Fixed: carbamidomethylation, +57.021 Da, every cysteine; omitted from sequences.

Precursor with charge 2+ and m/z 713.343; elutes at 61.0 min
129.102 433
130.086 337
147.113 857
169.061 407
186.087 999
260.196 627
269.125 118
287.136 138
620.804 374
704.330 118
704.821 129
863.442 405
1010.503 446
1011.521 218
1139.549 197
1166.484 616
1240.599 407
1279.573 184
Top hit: GQTEFGTRCEIK
Certainty: very strong
Next best: nothing close
Mods: only the fixed ones
Chemical formula: C59H96N18O21S
Bond coverage: 6 of 11
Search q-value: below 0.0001
Taxon: Pseudomonas putida
Precursor neutral mass: 1424.671 Da
Residues the ladder does not order: G1-Q2, G6-E10
Ion assignments:
  147.11 y1
  260.20 y2
  863.44 y7
  1010.50 y8
  1139.55 y9
  1240.60 y10
  620.80 y10²⁺
  186.09 b2
  287.14 b3
  1166.48 b10
  1279.57 b11
  129.10 y1-H2O
  130.09 y1-NH3
  169.06 b2-NH3
  269.13 b3-H2O
  704.33 p-H2O²⁺
  704.82 p-NH3²⁺

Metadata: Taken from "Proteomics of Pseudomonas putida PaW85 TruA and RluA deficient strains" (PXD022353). The specimen is from Pseudomonas putida KT2440. Sample conditions: strain: PaW85 (KT2440 isogenic); material: whole cells; genotype: truA deletion; medium: M9 glucose + casamino acids; time: mid-log phase. Digestion of the proteins employed trypsin. Acquisition was done on LTQ Orbitrap XL.